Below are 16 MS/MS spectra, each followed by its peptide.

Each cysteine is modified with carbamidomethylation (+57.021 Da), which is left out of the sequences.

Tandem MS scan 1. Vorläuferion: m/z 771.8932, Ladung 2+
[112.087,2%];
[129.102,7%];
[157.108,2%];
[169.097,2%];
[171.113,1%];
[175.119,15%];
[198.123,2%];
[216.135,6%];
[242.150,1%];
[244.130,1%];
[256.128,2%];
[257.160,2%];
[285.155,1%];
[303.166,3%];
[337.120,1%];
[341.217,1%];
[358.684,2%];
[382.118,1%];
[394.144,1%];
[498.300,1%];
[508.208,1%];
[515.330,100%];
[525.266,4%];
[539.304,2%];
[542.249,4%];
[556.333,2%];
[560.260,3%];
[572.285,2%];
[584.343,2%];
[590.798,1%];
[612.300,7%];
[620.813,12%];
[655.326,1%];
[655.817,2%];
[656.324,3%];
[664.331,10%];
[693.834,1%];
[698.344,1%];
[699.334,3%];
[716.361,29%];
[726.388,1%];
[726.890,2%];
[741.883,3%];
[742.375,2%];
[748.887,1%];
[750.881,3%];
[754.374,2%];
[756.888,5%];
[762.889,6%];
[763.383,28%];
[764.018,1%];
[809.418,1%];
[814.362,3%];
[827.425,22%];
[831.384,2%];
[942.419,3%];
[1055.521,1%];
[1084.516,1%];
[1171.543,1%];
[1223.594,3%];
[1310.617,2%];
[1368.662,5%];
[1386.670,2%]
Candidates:
  SKSPALQDCPQRR - 99%
Monoisotopic mass: 1541.7733 Da
Intensity explained: 56%
Protein match: Small ribosomal subunit protein uS12 (rpsL, Q2SU22)
Observed mass: 1541.772 Da
Ions assigned:
imm(R-17) 112.087
y1-18 157.108
PA internal 169.097
y1 175.119
b2-18 198.123
b2 216.135
LQ internal 242.150
SPA internal 256.128
b3-18 285.155
b3 303.166
PALQD internal 525.266
y4-17 539.304
CPQR internal 542.249
y4 556.333
y9^2 572.285
b6 584.343
y10-17^2 612.300
y10^2 620.813
y11-18^2 655.326
y11-17^2 655.817
y11^2 664.331
y5-17 699.334
y5 716.361
parent-18^2 762.889
parent-17^2 763.383
b8-18 809.418
y6-17 814.362
b8 827.425
y6 831.384
y7-17 942.419
y8-17 1055.521
b10 1084.516
y10-17 1223.594
y11-17 1310.617
b12 1368.662

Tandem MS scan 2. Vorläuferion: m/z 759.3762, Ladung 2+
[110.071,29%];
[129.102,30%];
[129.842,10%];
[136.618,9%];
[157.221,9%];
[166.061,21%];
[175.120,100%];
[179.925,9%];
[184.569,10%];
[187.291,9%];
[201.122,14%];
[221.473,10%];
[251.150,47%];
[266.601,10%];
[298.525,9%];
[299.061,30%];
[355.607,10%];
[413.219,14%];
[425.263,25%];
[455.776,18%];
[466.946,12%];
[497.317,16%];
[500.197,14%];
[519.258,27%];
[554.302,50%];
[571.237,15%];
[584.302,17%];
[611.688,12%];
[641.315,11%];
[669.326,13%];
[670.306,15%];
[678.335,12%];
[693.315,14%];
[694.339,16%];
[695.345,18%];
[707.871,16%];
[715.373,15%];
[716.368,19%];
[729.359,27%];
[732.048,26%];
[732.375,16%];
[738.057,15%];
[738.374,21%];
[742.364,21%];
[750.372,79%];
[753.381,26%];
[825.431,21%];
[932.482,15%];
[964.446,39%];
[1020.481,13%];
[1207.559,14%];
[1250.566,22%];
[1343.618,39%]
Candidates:
  LHTEPDRDELHR - 99%
Monoisotopic mass: 1516.7383 Da
Intensity explained: 47%
Protein match: PTS IIA-like nitrogen-regulatory protein PtsN (ptsN, A0AAW9D1Y1)
Observed mass: 1516.738 Da
Ions assigned:
imm(H) 110.071
y1 175.120
b2 251.150
y6^2 413.219
y3 425.263
y8^2 519.258
y4 554.302
y5 669.326
b6 693.315
parent-18^2 750.372
y6 825.431
b8 964.446
y8-17 1020.481
y10-17 1250.566
b11 1343.618

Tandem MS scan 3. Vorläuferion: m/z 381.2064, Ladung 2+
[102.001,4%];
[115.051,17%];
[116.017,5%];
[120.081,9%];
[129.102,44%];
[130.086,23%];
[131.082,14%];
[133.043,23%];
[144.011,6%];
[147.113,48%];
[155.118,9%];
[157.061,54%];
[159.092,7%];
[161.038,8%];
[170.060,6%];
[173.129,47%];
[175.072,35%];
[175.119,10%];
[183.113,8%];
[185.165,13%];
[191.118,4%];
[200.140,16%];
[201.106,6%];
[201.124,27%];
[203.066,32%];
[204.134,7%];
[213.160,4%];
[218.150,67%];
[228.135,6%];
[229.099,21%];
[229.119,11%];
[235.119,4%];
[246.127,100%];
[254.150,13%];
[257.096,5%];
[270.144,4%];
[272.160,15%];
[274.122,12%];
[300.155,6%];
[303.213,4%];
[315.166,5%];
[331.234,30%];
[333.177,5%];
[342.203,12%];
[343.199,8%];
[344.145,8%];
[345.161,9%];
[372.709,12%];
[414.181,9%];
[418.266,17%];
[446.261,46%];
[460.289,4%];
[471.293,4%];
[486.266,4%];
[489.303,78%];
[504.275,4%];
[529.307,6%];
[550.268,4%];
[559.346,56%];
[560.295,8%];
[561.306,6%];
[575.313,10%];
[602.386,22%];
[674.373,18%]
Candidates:
  SDIDLAK - 99%
Monoisotopic mass: 760.3967 Da
Intensity explained: 41%
Protein match: ATP synthase epsilon chain (atpC, Q2STF0)
Observed mass: 760.398 Da
Ions assigned:
y1-18 129.102
y1-17 130.086
y1 147.113
a2 175.072
y2-18 200.140
y2-17 201.124
b2 203.066
y2 218.150
DLA internal 300.155
y3 331.234
IDL internal 342.203
DID internal 344.145
y4 446.261
y5 559.346
y6 674.373

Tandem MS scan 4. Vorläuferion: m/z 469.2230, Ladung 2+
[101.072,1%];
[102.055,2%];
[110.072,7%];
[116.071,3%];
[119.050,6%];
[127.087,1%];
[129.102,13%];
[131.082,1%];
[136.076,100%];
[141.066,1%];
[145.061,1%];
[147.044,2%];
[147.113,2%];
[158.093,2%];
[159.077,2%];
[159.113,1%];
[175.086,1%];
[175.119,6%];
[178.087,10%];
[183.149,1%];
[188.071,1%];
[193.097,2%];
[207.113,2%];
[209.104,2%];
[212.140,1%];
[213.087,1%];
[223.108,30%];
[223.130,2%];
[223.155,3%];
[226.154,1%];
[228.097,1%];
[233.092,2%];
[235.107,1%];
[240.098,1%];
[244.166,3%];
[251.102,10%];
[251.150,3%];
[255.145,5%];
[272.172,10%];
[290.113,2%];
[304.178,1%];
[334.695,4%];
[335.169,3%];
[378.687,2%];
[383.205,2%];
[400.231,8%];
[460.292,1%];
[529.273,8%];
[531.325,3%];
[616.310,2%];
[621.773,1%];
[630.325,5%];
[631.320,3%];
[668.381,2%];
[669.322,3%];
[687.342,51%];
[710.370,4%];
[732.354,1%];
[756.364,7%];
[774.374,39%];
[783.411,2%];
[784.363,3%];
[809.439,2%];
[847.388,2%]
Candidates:
  YSGTEQPR - 99%
Monoisotopic mass: 936.4301 Da
Intensity explained: 74%
Protein match: Ornithine carbamoyltransferase (C7S16_0636, A0AAW9CXA5)
Observed mass: 936.431 Da
Ions assigned:
imm(Q) 101.072
imm(E) 102.055
GT-28 internal 131.082
imm(Y) 136.076
GT-18 internal 141.066
SG internal 145.061
y1-17 158.093
GT internal 159.077
y1 175.119
a2 223.108
b2-18 233.092
b2 251.102
y2-17 255.145
y2 272.172
b3-18 290.113
y6-18^2 335.169
y7-18^2 378.687
y3-17 383.205
y3 400.231
y4 529.273
y5 630.325
y6 687.342
y7-18 756.364
y7 774.374

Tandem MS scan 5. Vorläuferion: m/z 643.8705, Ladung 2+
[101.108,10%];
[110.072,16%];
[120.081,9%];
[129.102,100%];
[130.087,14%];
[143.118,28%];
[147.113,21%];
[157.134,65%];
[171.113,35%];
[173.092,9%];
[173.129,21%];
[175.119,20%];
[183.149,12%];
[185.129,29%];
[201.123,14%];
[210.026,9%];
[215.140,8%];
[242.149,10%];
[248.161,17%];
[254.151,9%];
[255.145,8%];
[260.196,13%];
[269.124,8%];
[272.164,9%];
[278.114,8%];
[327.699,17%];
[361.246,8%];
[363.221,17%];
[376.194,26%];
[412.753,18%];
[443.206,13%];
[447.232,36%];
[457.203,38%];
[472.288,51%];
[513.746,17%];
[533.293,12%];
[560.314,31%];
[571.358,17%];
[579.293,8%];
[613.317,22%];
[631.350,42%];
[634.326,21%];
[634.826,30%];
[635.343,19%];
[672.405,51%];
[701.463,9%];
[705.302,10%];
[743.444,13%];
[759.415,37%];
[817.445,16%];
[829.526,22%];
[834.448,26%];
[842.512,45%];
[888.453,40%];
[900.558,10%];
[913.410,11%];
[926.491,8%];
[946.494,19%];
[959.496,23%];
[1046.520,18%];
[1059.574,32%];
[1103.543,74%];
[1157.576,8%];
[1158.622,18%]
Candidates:
  KVIENAVGDLTK - 90%
Monoisotopic mass: 1285.7242 Da
Intensity explained: 19%
Protein match: Large ribosomal subunit protein uL5 (rplE, Q2SU39)
Observed mass: 1285.726 Da
Ions assigned:
a1 101.108
y1-18 129.102
y1-17 130.087
y1 147.113
y2 248.161
y3 361.246
y5 533.293
y8 817.445
b9 926.491
y9 946.494
y10 1059.574
y11 1158.622

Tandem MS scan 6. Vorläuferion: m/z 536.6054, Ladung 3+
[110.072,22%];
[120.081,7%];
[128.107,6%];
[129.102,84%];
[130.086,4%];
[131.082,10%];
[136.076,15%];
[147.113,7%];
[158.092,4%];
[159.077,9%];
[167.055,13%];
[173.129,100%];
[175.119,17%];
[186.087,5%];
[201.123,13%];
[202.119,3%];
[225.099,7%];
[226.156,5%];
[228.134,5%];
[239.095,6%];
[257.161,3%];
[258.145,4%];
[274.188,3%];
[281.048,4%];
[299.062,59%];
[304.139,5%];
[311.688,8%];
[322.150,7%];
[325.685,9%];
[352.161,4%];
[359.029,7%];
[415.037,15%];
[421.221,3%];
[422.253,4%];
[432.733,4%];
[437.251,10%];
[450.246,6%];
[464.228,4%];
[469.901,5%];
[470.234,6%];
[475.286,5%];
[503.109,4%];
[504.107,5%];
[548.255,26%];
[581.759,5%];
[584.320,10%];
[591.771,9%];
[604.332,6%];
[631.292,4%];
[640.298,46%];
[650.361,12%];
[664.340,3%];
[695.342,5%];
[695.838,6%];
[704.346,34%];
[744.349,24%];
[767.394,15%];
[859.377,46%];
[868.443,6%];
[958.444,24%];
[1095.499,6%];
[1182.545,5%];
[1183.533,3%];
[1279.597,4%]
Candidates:
  SIKPSHVDCFYVR - 99%
Monoisotopic mass: 1606.7926 Da
Intensity explained: 63%
Protein match: UTP--glucose-1-phosphate uridylyltransferase (C7S16_0335, A0AAW9CVS9)
Observed mass: 1606.794 Da
Ions assigned:
imm(H) 110.072
imm(F) 120.081
imm(Y) 136.076
y1-17 158.092
a2 173.129
y1 175.119
b2 201.123
SH internal 225.099
KP internal 226.156
y2-17 257.161
y2 274.188
PSH-18 internal 304.139
PSH internal 322.150
b6^2 325.685
HVD internal 352.161
PSHV internal 421.221
b8^2 432.733
y3 437.251
KPSH internal 450.246
y11^3 469.901
y11^3 M+1 470.234
y8^2 548.255
y4 584.320
y9^2 591.771
y10-18^2 631.292
y10^2 640.298
b6 650.361
y11-18^2 695.342
y11-17^2 695.838
y11^2 704.346
y5 744.349
y6 859.377
y7 958.444
y8 1095.499
y9 1182.545
y10 1279.597

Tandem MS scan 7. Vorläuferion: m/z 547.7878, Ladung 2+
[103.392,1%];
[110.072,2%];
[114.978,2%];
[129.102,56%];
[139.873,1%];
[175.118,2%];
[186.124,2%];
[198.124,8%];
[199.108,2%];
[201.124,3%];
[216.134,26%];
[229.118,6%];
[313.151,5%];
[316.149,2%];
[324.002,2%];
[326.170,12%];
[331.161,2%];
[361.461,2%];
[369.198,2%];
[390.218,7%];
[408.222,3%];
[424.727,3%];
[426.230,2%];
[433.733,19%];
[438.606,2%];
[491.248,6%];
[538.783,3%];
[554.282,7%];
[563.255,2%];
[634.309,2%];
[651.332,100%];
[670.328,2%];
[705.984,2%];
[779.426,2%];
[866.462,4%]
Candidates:
  LDSKPGQHGR - 99%
Monoisotopic mass: 1093.5629 Da
Intensity explained: 74%
Protein match: Small ribosomal subunit protein uS4 (rpsD, Q2SU52)
Observed mass: 1093.561 Da
Ions assigned:
imm(H) 110.072
y1 175.118
SK-18 internal 198.124
a2 201.124
SK internal 216.134
b2 229.118
DSK-18 internal 313.151
b3 316.149
y6^2 326.170
DSK internal 331.161
y3 369.198
y7^2 390.218
y8-18^2 424.727
b4-18 426.230
y8^2 433.733
y9^2 491.248
parent-18^2 538.783
y5 554.282
y6-17 634.309
y6 651.332
y7 779.426
y8 866.462

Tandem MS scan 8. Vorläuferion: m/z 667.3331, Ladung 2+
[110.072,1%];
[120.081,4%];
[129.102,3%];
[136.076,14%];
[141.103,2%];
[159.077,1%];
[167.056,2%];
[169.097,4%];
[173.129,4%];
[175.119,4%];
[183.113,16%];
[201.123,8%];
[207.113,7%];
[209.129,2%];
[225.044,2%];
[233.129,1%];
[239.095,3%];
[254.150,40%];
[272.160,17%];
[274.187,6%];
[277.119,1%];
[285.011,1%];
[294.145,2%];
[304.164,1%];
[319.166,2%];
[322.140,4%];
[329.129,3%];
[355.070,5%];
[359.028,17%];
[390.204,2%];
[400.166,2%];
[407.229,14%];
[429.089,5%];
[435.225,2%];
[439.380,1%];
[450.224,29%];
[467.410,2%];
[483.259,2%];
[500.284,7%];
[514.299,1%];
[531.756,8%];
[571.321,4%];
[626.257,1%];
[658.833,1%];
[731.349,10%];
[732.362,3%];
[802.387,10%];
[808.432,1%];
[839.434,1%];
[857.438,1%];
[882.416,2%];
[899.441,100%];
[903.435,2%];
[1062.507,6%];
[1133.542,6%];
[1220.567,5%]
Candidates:
  ISAYPACAPEVR - 99%
Monoisotopic mass: 1332.6496 Da
Intensity explained: 82%
Protein match: Intracellular protease, PfpI family protein (C7S16_2932, A0AAW9CWR4)
Observed mass: 1332.652 Da
Ions assigned:
imm(Y) 136.076
PA-28 internal 141.103
SA internal 159.077
PA internal 169.097
a2 173.129
y1 175.119
b2-18 183.113
b2 201.123
b3-18 254.150
b3 272.160
y2 274.187
SAY internal 322.140
PAC internal 329.129
PACA internal 400.166
a4 407.229
b4 435.225
y8^2 450.224
y4-17 483.259
y4 500.284
y9^2 531.756
y5 571.321
PACAPE internal 626.257
y6 731.349
y7 802.387
y8-17 882.416
y8 899.441
y9 1062.507
y10 1133.542
y11 1220.567

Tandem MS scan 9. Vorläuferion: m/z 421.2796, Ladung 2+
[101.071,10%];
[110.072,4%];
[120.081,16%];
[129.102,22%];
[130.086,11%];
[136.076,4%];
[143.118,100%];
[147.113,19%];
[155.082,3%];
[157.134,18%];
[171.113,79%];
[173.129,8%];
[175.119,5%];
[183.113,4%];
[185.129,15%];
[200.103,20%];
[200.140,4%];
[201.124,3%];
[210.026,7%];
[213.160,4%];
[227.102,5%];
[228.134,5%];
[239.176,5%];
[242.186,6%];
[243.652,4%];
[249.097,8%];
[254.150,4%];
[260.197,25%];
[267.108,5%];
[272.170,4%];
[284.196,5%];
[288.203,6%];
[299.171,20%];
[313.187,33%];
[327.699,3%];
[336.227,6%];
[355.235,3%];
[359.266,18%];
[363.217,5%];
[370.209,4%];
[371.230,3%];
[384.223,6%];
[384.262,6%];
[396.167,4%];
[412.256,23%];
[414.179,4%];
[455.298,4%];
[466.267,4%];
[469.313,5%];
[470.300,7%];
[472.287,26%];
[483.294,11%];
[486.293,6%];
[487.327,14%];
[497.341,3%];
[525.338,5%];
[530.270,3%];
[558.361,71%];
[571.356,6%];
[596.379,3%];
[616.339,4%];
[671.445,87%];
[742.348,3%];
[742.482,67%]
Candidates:
  VAIAQVLK - 99%
Monoisotopic mass: 840.5433 Da
Intensity explained: 80%
Protein match: Small ribosomal subunit protein uS8 (rpsH, Q2SU41)
Observed mass: 840.545 Da
Ions assigned:
imm(Q) 101.071
y1-18 129.102
y1-17 130.086
a2 143.118
y1 147.113
AI-28 internal 157.134
b2 171.113
AI internal 185.129
AQ internal 200.103
QV-28 internal 200.140
VL internal 213.160
QV internal 228.134
y2-18 242.186
y2 260.197
b3 284.196
AQV internal 299.171
IAQ internal 313.187
y6^2 336.227
b4 355.235
y3 359.266
AIAQ internal 384.223
IAQV internal 412.256
a5 455.298
b5-17 466.267
y4-18 469.313
y4-17 470.300
b5 483.294
y4 487.327
y5 558.361
y6 671.445
y7 742.482

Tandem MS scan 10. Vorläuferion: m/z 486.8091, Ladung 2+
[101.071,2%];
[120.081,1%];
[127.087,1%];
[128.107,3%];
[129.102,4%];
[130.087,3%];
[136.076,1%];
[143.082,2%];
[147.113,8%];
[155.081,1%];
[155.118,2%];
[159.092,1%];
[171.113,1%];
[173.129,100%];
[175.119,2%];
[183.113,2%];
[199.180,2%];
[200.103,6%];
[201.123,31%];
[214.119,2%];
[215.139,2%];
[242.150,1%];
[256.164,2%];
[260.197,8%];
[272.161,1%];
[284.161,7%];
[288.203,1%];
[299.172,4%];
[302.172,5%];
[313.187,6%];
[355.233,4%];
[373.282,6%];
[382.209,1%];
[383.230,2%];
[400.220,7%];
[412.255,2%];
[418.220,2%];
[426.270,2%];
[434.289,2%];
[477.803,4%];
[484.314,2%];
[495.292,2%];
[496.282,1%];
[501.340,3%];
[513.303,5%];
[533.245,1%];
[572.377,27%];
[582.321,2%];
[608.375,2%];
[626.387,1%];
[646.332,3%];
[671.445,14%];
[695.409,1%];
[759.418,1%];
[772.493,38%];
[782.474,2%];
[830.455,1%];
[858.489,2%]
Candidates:
  SLTVAQILK - 99%
Monoisotopic mass: 971.6015 Da
Intensity explained: 87%
Protein match: CBS domain family protein (C7S16_4435, A0AAW9CS99)
Observed mass: 971.604 Da
Ions assigned:
imm(Q) 101.071
y1-18 129.102
y1-17 130.087
y1 147.113
VA internal 171.113
a2 173.129
b2-18 183.113
AQ internal 200.103
b2 201.123
LT internal 215.139
QI internal 242.150
y2 260.197
TVA internal 272.161
b3-18 284.161
VAQ internal 299.172
b3 302.172
AQI internal 313.187
QIL internal 355.233
y3 373.282
b4-18 383.230
TVAQ internal 400.220
VAQI internal 412.255
AQIL internal 426.270
y8-18^2 434.289
parent-18^2 477.803
y4-17 484.314
y4 501.340
y5 572.377
b6-18 582.321
y6 671.445
b7-18 695.409
y7 772.493

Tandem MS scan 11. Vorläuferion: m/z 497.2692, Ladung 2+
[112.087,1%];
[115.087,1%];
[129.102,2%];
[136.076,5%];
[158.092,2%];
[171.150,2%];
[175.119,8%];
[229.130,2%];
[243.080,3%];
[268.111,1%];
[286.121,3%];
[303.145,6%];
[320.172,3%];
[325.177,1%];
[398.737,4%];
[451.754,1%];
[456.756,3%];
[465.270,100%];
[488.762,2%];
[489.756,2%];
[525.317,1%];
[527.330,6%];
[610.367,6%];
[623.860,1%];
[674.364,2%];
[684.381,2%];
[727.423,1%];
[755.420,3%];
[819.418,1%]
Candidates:
  YRM[Oxidation]PLAAR - 90%
Monoisotopic mass: 992.5226 Da
Intensity explained: 83%
Protein match: Succinate dehydrogenase cytochrome b556 subunit (sdhC, A0AAW9CP80)
Observed mass: 992.524 Da
Ions assigned:
imm(R-17) 112.087
imm(Y) 136.076
y1-17 158.092
y1 175.119
y2-17 229.130
b2-17 303.145
b2 320.172
parent-64^2 465.270
y5 527.330
y6-64 610.367
y6 674.364
b6-64 684.381
b7-64 755.420
b7 819.418

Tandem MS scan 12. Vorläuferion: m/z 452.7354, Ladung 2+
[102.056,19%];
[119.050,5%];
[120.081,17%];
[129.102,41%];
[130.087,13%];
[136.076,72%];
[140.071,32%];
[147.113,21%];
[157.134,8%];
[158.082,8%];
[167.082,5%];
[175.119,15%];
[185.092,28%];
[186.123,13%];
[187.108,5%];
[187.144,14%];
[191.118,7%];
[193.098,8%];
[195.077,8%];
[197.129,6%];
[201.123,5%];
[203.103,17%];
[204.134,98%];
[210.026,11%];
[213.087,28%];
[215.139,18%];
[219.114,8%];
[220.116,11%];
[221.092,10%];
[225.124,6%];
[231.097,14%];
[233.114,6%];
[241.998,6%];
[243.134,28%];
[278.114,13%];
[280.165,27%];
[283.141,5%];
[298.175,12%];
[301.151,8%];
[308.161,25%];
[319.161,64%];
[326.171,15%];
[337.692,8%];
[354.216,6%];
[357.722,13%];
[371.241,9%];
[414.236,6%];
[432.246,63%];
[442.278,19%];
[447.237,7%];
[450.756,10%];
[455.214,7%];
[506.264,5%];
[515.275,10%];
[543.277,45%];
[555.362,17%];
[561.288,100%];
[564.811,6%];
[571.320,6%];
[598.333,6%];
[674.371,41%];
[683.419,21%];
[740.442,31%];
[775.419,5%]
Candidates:
  ETIELDGK - 99%
Monoisotopic mass: 903.4549 Da
Intensity explained: 57%
Protein match: Large ribosomal subunit protein bL31B (rpmE2, Q2SWG5)
Observed mass: 903.456 Da
Ions assigned:
a1 102.056
y1-18 129.102
y1-17 130.087
y1 147.113
y2-18 186.123
y2-17 187.108
TI-28 internal 187.144
TI-18 internal 197.129
a2 203.103
y2 204.134
b2-18 213.087
TI internal 215.139
IE-18 internal 225.124
b2 231.097
IE internal 243.134
y3-18 301.151
y3 319.161
b3-18 326.171
y6^2 337.692
y4-18 414.236
y4 432.246
b4-18 455.214
y5-18 543.277
y5 561.288
y6 674.371
y7 775.419

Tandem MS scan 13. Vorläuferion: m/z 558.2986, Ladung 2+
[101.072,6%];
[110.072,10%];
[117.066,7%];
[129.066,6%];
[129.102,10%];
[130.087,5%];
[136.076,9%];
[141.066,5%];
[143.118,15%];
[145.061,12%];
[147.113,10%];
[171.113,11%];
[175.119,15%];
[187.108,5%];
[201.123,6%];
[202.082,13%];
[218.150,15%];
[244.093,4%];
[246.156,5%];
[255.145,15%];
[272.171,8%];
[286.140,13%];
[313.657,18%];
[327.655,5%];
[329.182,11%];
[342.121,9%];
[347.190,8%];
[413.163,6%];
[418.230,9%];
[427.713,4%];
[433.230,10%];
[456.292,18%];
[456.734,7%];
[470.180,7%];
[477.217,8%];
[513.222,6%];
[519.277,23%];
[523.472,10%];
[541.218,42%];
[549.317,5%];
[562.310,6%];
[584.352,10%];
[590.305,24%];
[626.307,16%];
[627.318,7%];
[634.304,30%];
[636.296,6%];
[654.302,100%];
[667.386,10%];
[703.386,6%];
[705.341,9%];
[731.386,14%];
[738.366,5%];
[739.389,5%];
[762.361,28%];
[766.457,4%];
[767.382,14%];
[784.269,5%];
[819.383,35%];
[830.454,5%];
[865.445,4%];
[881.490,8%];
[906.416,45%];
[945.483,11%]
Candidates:
  VADVM[Oxidation]QPIAR - 90%
Monoisotopic mass: 1114.5805 Da
Intensity explained: 17%
Protein match: Aspartate carbamoyltransferase (C7S16_7225, A0AAW9CMF1)
Observed mass: 1114.583 Da
Ions assigned:
imm(Q) 101.072
a2 143.118
b2 171.113
y1 175.119
y2 246.156
b3 286.140
y4 456.292
y5 584.352
y6-64 667.386
y6 731.386
y7-64 766.457
y7 830.454
y8-64 881.490
y8 945.483

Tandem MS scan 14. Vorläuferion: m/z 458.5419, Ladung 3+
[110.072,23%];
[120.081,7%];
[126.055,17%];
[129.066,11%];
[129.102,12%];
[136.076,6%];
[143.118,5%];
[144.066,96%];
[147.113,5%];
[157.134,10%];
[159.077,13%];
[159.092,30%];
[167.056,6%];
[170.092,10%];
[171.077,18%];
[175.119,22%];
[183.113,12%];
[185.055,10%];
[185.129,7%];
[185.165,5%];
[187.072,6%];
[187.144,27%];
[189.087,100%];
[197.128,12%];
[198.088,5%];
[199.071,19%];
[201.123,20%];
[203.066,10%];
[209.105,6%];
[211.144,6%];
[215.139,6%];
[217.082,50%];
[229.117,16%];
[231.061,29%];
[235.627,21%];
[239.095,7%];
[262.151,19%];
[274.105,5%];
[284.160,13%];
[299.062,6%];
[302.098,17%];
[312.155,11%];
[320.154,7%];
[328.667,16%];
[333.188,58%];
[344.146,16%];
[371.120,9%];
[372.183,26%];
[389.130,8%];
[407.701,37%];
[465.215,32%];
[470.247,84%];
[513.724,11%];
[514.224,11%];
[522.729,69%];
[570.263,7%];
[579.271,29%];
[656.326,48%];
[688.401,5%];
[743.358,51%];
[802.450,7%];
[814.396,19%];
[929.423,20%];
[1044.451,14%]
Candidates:
  DTLDDASWHASR - 99%
Monoisotopic mass: 1372.6008 Da
Intensity explained: 78%
Protein match: DUF883 domain-containing protein (C7S16_6325, A0AAW9CMV3)
Observed mass: 1372.604 Da
Ions assigned:
imm(H) 110.072
AS internal 159.077
imm(W) 159.092
y1 175.119
DA internal 187.072
TL-28 internal 187.144
a2 189.087
TL-18 internal 197.128
b2-18 199.071
LD-28 internal 201.123
DD-28 internal 203.066
HA internal 209.105
TL internal 215.139
b2 217.082
LD internal 229.117
DD internal 231.061
y4^2 235.627
y2 262.151
DAS internal 274.105
DDA internal 302.098
b3-18 312.155
y5-17^2 320.154
y5^2 328.667
y3 333.188
LDD internal 344.146
y6^2 372.183
DDAS internal 389.130
y7^2 407.701
y8^2 465.215
y4 470.247
y9-18^2 513.724
y9-18^2 M+1 514.224
y9^2 522.729
y10-18^2 570.263
y10^2 579.271
y5 656.326
y6 743.358
y7 814.396
y8 929.423
y9 1044.451

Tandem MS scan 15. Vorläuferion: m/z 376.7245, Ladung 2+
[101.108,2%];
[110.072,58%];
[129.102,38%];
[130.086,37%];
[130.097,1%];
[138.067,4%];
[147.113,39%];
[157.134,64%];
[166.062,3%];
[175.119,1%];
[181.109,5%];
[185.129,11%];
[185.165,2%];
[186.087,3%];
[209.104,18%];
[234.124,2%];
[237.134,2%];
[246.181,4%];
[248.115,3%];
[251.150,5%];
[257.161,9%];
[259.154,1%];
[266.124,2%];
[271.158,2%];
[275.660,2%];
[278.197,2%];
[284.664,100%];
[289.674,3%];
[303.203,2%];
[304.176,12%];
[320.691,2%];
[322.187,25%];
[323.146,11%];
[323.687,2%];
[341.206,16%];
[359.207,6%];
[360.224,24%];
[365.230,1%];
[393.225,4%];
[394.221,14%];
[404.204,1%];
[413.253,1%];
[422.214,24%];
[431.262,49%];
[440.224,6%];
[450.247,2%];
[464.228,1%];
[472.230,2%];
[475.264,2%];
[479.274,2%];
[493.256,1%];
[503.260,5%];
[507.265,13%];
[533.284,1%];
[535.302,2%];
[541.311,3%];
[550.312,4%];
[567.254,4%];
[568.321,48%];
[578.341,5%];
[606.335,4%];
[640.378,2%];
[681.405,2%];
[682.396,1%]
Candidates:
  ALHAGGVK - 99%
Monoisotopic mass: 751.4341 Da
Intensity explained: 83%
Protein match: 2-dehydro-3-deoxy-phosphogluconate aldolase (eda, A0AAW9CT32)
Observed mass: 751.434 Da
Ions assigned:
imm(K) 101.108
imm(H) 110.072
y1-18 129.102
y1-17 130.086
y1 147.113
a2 157.134
HA-28 internal 181.109
b2 185.129
AGG internal 186.087
HA internal 209.104
y2 246.181
LH internal 251.150
HAG internal 266.124
y6^2 284.664
y3 303.203
b3-18 304.176
b3 322.187
HAGG internal 323.146
y7^2 341.206
y4 360.224
a4 365.230
b4 393.225
y5 431.262
b5 450.247
a6 479.274
b6 507.265
y6 568.321
a7 578.341
b7 606.335
y7 681.405

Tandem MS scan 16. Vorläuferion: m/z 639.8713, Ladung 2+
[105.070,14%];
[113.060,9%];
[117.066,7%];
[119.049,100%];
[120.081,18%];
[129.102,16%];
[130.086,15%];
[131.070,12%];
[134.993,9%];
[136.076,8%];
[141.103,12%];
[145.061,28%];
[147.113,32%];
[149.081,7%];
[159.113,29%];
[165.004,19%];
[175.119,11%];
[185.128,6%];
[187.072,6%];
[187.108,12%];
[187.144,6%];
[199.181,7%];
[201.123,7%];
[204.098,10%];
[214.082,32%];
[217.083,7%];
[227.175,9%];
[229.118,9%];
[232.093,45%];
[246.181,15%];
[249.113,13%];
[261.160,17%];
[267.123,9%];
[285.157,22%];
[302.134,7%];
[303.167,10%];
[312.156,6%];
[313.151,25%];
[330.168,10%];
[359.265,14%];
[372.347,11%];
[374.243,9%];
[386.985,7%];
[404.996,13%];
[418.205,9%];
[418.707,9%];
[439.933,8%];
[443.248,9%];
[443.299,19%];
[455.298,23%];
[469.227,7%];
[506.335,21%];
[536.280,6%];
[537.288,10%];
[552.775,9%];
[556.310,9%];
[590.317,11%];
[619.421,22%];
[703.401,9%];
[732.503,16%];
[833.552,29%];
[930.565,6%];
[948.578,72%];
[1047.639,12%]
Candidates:
  SGSVDTLLFIVK - 99%
Monoisotopic mass: 1277.7231 Da
Intensity explained: 55%
Protein match: Probable septum site-determining protein MinC (minC, Q2SY88)
Observed mass: 1277.728 Da
Ions assigned:
a2 117.066
imm(F) 120.081
y1-18 129.102
y1-17 130.086
b2 145.061
y1 147.113
SV-28 internal 159.113
SV internal 187.108
LL-28 internal 199.181
a3 204.098
b3-18 214.082
DT internal 217.083
LL internal 227.175
b3 232.093
y2 246.181
LF internal 261.160
SVD internal 302.134
DTL-18 internal 312.156
b4-18 313.151
DTL internal 330.168
y3 359.265
LLF internal 374.243
DTLL internal 443.248
y4 506.335
y5 619.421
y6 732.503
y7 833.552
y8-18 930.565
y8 948.578
y9 1047.639

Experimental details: The study covers Homo sapiens and Burkholderia thailandensis. The study applies BONCAT labelling (azidonorleucine incorporated through an engineered methionyl-tRNA synthetase, then biotin click chemistry and streptavidin enrichment) to Burkholderia thailandensis. It profiles the bacterial proteome during infection of A549 human lung epithelial cells and compares it with bacterial monoculture in LB. Input lysates and enriched eluates were analysed, with three biological replicates per condition for the quantitative comparison. Proteolytic enzyme: trypsin. The experiment used Q Exactive as its mass spectrometer.